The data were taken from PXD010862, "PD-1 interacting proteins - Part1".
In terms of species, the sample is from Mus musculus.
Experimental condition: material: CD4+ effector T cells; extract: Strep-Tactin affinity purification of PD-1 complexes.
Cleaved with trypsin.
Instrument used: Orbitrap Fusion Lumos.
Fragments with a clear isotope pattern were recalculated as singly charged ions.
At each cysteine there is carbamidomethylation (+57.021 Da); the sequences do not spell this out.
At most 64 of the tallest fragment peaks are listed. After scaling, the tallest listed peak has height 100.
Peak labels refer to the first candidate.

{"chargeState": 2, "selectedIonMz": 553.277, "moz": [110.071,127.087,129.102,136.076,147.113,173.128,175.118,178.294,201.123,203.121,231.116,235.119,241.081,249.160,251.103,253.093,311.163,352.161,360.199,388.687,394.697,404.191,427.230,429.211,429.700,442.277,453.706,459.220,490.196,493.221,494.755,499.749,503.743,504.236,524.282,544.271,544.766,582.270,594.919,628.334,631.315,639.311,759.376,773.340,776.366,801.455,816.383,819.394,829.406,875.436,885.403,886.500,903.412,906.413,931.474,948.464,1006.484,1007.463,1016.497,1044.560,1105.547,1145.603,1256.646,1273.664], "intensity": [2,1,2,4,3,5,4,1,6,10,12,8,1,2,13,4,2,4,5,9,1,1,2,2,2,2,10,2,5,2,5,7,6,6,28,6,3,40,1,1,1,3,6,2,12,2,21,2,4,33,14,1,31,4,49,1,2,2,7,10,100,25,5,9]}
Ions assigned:
  427.230 y4
  524.282 y5
  639.311 y6
  776.366 y7
  388.687 y7²⁺
  875.436 y8
  1006.484 y9
  503.743 y9²⁺
  231.116 b2
  582.270 b5
  816.383 b7
  903.412 b8
  1016.497 b9
  885.403 b8-H2O
  499.749 b9-H2O²⁺
  203.121 a2
  544.271 prec-H2O²⁺
  544.766 prec-NH3²⁺
  1105.547 prec
  173.128 internal SL-CO
  201.123 internal SL
  235.119 internal PH
  253.093 internal HD
  352.161 internal VHD
  110.071 imm. H
Interpretation: VMVHDPHSLA 99%
Modified residues: none
Elemental formula: C48H76N14O14S
Calculated mass: 1104.5386 Da
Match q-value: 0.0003